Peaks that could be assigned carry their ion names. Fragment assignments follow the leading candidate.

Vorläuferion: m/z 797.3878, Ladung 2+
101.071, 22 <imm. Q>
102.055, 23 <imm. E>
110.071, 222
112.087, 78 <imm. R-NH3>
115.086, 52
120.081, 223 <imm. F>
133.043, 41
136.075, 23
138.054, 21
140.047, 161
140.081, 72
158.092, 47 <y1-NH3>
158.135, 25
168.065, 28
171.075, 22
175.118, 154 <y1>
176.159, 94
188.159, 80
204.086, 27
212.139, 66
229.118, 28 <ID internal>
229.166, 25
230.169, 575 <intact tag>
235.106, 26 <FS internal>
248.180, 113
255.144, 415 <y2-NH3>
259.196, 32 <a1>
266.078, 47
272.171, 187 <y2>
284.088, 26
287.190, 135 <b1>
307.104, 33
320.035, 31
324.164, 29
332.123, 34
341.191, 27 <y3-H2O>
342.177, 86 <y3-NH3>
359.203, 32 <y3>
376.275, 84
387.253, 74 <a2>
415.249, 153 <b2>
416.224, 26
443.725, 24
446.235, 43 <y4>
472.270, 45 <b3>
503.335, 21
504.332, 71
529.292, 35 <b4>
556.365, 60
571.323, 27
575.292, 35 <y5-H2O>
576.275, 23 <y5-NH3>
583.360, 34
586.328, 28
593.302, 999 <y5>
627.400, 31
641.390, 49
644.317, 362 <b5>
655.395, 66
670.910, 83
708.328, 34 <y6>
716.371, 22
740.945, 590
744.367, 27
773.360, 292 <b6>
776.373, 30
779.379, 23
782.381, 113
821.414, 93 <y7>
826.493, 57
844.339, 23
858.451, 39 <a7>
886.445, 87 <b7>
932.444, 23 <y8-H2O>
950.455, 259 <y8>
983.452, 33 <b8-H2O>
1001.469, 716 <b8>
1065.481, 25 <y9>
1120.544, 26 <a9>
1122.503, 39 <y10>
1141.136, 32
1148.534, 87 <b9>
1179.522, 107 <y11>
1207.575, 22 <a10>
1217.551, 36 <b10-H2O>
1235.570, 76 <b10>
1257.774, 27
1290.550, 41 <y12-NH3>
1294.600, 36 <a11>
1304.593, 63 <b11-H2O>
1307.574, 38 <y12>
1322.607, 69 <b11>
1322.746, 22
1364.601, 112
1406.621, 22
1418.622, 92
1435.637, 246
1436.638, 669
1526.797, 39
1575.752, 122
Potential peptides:
* [+229.1629]-GQGGDEIDFSSPR: very strong, 99%
Precursor mass error: -1.4 ppm
Share of listed intensity explained: 60%
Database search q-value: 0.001
Protein: EF-hand domain-containing protein (NEMVEDRAFT_v1g160849, A7RN85)
Taxon: Nematostella vectensis
Observed mass: 1592.761 Da
Cleavage: one end was not made by the enzyme

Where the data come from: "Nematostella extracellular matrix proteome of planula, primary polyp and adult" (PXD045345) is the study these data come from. Organism(s): Nematostella vectensis. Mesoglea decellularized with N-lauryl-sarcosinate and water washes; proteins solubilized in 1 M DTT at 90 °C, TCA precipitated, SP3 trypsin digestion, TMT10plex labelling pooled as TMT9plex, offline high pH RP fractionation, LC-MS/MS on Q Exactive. The proteins had been digested by trypsin. The experiment used Q Exactive as its mass spectrometer.